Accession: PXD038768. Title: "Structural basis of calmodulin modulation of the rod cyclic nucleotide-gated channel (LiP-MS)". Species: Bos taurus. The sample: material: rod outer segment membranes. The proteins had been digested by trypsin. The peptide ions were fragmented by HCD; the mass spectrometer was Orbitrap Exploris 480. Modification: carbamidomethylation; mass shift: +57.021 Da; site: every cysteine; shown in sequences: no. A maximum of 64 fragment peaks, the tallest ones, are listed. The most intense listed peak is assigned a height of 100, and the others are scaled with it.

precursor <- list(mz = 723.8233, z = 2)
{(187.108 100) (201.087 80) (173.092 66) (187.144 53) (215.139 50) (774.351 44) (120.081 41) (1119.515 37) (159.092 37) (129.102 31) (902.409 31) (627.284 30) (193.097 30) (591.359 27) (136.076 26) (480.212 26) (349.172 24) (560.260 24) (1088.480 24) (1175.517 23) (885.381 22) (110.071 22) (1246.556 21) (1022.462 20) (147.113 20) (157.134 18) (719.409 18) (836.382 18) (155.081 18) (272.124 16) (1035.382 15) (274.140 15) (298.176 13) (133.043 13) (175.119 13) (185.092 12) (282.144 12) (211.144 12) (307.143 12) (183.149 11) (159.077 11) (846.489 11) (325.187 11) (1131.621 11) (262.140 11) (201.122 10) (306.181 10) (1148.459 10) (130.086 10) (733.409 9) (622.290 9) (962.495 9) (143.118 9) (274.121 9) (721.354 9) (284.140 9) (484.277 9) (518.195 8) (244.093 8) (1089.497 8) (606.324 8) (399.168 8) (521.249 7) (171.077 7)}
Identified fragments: 147.11 = y1 +K | 262.14 = y2 +D | 349.17 = y3 +S | 480.21 = y4 +M | 627.28 = y5 +F | 774.35 = y6 +F | 902.41 = y7 +Q | 1088.48 = y8 +W | 1175.52 = y9 +S | 1246.56 = y10 +A | 201.09 = b2 +AE | 272.12 = b3 +A | 129.10 = y1-H2O | 130.09 = y1-NH3 | 885.38 = y7-NH3 | 173.09 = a2 | 120.08 = imm(F) | 159.09 = imm(W)
Interpretation: AEASWQFFMSDK (secure)
Modified residues: none
Chemical formula: C66H91N15O20S
Theoretical neutral mass: 1445.6286 Da
Precursor error: +2.4 ppm
Intensity explained: 41%
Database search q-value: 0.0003
Protein's organism: Bos taurus
Precursor neutral mass: 1445.632 Da
Order not fixed by the main ion series: A1-E2